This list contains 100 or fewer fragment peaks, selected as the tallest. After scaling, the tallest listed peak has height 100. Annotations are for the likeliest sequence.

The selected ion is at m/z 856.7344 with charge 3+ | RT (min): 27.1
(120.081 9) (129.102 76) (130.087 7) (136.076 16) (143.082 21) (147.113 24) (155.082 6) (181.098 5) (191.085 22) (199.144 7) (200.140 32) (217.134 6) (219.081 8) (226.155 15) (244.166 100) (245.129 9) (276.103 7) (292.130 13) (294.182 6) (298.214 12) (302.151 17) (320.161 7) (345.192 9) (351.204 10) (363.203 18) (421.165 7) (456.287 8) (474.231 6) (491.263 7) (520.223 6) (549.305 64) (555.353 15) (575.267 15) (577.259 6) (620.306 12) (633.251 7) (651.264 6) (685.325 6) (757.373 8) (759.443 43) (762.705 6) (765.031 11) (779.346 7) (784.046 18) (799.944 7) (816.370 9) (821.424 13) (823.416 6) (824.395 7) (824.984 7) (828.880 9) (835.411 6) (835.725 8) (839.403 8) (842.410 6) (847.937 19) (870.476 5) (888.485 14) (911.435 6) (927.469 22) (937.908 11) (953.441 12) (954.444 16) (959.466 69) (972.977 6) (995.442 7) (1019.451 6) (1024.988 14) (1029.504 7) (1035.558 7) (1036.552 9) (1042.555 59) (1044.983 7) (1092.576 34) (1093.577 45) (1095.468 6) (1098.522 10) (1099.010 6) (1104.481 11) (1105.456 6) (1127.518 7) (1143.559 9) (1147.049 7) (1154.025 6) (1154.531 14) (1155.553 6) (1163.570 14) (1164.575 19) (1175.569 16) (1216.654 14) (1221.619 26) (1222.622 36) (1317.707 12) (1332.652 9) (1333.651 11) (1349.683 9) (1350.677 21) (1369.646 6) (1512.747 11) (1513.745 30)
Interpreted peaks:
* 120.08 = imm. F
* 129.10 = y1-H2O
* 130.09 = y1-NH3
* 136.08 = imm. Y
* 147.11 = y1
* 191.09 = a2
* 219.08 = b2
* 226.16 = y2-H2O
* 244.17 = y2
* 276.10 = b3
* 302.15 = int. GPF
* 520.22 = b5
* 633.25 = b6-H2O
* 651.26 = b6
* 765.03 = y19³⁺
* 784.05 = y20³⁺
* 823.42 = y7
* 842.41 = y14²⁺
* 927.47 = y16-CH4SO²⁺
* 937.91 = b16²⁺
* 959.47 = y16²⁺
* 1024.99 = y17²⁺
* 1098.52 = y18²⁺
* 1104.48 = b19-H2O²⁺
* 1143.56 = y20-CH4SO²⁺
* 1147.05 = y19²⁺
* 1175.57 = y20²⁺
Peptide call: SMGPFMPHRLPESMM[Oxidation]EYTSVPK, 0.50; or SMGPFMPHRLPESM[Oxidation]MEYTSVPK, 0.50
Protein match: Fructose-1,6-bisphosphate aldolase/phosphatase (fbp, Q6M0F4)
Protein positions: 332-353
Organism: Methanococcus maripaludis
Another precursor seems to contribute: AKYQEGFEPLPTGFK, 2+, precursor 856.44. Ions: b2 200.14, y2 294.18, y3 351.20, b3 363.20, b4 491.26, y5 549.31, b5 620.31, y7 759.44, b7 824.40, y8 888.49, b8 953.44, y9 1035.56, y10 1092.58, b10 1163.57, y11 1221.62, y12 1349.68, y13 1512.75

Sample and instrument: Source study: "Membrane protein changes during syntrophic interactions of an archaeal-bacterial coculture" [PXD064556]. The study's record names Nitratidesulfovibrio vulgaris str. Hildenborough and Methanococcus maripaludis S2. The peptides result from digestion with trypsin. MS instrument: Orbitrap Exploris 480 | fragmentation: HCD.